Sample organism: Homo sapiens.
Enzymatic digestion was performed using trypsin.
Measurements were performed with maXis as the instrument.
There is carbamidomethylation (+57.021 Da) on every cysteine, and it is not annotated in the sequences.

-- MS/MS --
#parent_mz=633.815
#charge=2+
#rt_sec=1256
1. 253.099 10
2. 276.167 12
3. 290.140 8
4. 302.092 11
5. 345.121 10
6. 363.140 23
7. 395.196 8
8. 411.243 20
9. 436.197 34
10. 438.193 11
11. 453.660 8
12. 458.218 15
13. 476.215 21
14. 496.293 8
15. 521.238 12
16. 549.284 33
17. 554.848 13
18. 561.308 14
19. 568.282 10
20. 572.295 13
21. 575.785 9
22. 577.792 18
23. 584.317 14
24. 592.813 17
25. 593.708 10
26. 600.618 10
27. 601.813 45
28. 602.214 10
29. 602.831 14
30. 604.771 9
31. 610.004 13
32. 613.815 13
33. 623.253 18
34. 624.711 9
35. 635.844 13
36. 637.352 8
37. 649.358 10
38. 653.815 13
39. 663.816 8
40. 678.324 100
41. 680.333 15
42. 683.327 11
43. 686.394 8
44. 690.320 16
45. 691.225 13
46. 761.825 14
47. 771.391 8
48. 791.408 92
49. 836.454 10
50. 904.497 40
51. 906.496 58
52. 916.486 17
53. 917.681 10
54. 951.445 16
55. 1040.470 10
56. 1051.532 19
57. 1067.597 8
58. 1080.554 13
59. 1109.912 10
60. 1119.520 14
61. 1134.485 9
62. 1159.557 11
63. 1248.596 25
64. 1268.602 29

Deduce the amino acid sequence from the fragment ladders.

Precursor (2+) at m/z 633.815: neutral mass 1265.615 Da.

In the y series, reading runs from the C-terminus and begins at water plus a proton (19.018):
y2 276.167: +257.149 = tentatively E + K, or R + T, order unknown
y3 436.197: +160.030 = C(+57.02)
y4 549.284: +113.087 = L/I
y5 678.324: +129.040 = E
y6 791.408: +113.084 = L/I
y7 904.497: +113.089 = L/I
y8 1051.532: +147.035 = M(+15.99)
Remainder from the last y ion to MH+: 215.09 = tentatively N + T, or Q + S, order unknown

Start at 1.007 (a proton) and follow the b series from the N-terminus:
b? 363.140: +362.133 = a gap that this step does not resolve
b? 476.215: +113.075 = L/I

Reading, N- to C-terminus: <gap 215.09>M(+15.99)LLELC<gap 257.149> (unresolved stretches are given as masses). Read L as L or I.

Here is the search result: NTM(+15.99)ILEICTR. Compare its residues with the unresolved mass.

- NT: calculated 215.091, observed 215.09
- TR: calculated 257.149, observed 257.149
The whole peptide comes to 1265.611 Da, against 1265.615 measured.

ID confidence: confident
Fragment assignments: {"276.167": "y2", "436.197": "y3", "549.284": "y4", "678.324": "y5", "791.408": "y6", "904.497": "y7", "1051.532": "y8", "363.140": "b3", "476.215": "b4", "568.282": "y9-NH3++", "345.121": "b3-H2O", "601.813": "p-CH4SO++"}